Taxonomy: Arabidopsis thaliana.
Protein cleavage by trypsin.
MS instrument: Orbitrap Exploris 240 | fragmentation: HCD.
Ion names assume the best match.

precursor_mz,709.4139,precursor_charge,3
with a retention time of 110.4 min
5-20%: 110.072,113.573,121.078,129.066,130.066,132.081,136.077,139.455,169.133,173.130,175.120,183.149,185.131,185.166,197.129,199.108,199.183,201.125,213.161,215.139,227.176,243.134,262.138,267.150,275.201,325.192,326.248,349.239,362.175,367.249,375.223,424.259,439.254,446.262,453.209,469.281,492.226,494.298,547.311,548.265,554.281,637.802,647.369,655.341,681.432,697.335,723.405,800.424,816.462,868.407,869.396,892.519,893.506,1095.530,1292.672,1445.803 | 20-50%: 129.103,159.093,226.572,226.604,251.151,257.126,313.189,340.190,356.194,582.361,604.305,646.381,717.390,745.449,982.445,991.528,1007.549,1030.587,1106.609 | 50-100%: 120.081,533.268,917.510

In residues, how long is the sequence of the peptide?
20 amino acid residues.

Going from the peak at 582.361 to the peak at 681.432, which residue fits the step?
Gap 99.071: valine (V), residue mass 99.068.

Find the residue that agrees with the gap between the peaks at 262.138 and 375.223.
The gap equals 113.085 and corresponds to leucine or isoleucine (L/I), which has a residue mass of 113.084.

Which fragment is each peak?
F immonium (120.081); b2 (129.066); y1-H2O (129.103); b3 (257.126); y2 (262.138); internal VLI (326.248); internal PEL (340.190); b4 (356.194); internal VDF (362.175); y3 (375.223); internal IVPE (439.254); y4 (446.262); b5 (469.281); y5 (547.311); internal PELVD (554.281); b6 (582.361); y6 (646.381); b7 (681.432); y13^2+ (723.405); y7 (745.449); y8 (892.519); y9 (1007.549); y10 (1106.609); y13 (1445.803)

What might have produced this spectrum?
GAQVLIVPELVDFVVTALDK (prob. 99%)
Apparently also in the isolation window: HLSDPFGNNLLTVIAGTAER (3+), giving y1 (175.120); b2 (251.151); b4 (453.209); y5 (533.268); y6 (604.305); b6 (697.335); y7 (717.390); y8 (816.462); y9 (917.510); b9 (982.445); y10 (1030.587); b10 (1095.530)